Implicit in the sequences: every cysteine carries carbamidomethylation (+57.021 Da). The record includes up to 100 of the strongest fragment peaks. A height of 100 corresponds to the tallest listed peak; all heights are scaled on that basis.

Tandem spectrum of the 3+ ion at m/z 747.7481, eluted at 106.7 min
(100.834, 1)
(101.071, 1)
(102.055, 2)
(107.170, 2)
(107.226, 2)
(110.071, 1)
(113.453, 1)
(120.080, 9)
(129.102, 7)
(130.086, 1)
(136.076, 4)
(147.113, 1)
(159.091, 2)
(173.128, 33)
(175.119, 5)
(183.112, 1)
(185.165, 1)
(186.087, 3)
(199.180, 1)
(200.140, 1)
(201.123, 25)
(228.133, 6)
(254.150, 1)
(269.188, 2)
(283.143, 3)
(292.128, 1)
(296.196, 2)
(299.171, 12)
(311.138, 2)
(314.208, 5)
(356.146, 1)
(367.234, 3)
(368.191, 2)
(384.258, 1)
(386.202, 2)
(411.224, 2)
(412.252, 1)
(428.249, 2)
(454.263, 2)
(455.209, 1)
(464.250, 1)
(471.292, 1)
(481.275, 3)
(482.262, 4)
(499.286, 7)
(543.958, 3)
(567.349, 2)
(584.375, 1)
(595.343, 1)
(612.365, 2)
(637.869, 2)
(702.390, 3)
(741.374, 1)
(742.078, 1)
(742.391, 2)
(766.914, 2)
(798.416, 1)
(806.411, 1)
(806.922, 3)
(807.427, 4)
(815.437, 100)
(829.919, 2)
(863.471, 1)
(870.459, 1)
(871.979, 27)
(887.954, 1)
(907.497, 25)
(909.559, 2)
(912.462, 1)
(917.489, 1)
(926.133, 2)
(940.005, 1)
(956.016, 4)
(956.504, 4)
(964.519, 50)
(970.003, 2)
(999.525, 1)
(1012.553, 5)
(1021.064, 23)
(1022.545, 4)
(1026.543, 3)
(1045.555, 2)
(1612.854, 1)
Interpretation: SLLNALPEEVIQQTFNLRR
Probability: 99%
Next best: n/a
Mods: none; Calculated mass: 2240.2277 Da; Intensity explained: 81%; Bonds covered: 9 of 18; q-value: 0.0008; Precursor neutral mass: 2240.222 Da; Cleavage: one end was not made by the enzyme; Order taken from the database: S1-L2, V10-R18
Fragment matches: 175.12 y1; 637.87 y10^2; 702.39 y11^2; 766.91 y12^2; 815.44 y13^2; 871.98 y14^2; 907.50 y15^2; 964.52 y16^2; 1021.06 y17^2; 201.12 b2; 314.21 b3; 428.25 b4; 499.29 b5; 612.37 b6; 917.49 y7-NH3; 1045.56 y8-NH3; 1612.85 y13-NH3; 806.92 y13-NH3^2; 863.47 y14-NH3^2; 1012.55 y17-NH3^2; 183.11 b2-H2O; 296.20 b3-H2O; 411.22 b4-NH3; 481.28 b5-H2O; 482.26 b5-NH3; 595.34 b6-NH3; 173.13 a2; 471.29 a5; 584.38 a6; 742.08 precursor-NH3^3; 186.09 NA internal; 200.14 LN-CO internal; 228.13 LN internal; 299.17 LNA internal; 356.15 PEE internal; 412.25 LLNA internal; 101.07 immonium Q; 102.06 immonium E; 120.08 immonium F; 807.43 y13-NH3^2 iso1

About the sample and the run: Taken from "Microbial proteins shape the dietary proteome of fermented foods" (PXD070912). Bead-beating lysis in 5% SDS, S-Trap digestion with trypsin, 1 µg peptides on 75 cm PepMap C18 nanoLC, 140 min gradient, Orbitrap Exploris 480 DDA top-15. Recorded for this sample: material: tempeh; extract: SDS lysate, S-Trap tryptic peptides. Peptides were produced with trypsin as the protease. Acquired on Orbitrap Exploris 480 with HCD.